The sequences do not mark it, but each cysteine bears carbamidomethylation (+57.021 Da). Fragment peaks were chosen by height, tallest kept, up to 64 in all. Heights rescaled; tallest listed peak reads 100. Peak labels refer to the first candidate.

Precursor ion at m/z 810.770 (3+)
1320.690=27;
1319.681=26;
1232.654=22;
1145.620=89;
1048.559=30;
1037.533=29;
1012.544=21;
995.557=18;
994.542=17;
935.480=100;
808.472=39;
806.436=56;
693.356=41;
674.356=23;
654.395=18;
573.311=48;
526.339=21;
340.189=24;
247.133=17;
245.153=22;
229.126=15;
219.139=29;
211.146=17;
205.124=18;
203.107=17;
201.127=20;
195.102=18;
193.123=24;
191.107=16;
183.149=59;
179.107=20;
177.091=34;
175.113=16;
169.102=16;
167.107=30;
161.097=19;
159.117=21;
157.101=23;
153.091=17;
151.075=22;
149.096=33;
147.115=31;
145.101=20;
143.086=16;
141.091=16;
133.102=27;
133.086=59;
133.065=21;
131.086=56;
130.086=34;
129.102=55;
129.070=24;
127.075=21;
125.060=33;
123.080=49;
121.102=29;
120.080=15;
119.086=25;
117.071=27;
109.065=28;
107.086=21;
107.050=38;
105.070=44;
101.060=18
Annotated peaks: no ion series assigned
Potential peptides: not identified
Measured neutral mass: 2429.288 Da

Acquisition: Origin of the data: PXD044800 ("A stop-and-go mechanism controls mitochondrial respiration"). The origin of the sample is Saccharomyces cerevisiae. Sample details: material: mitochondria. Proteins were subjected to digestion with trypsin. Instrument: Orbitrap Exploris 480.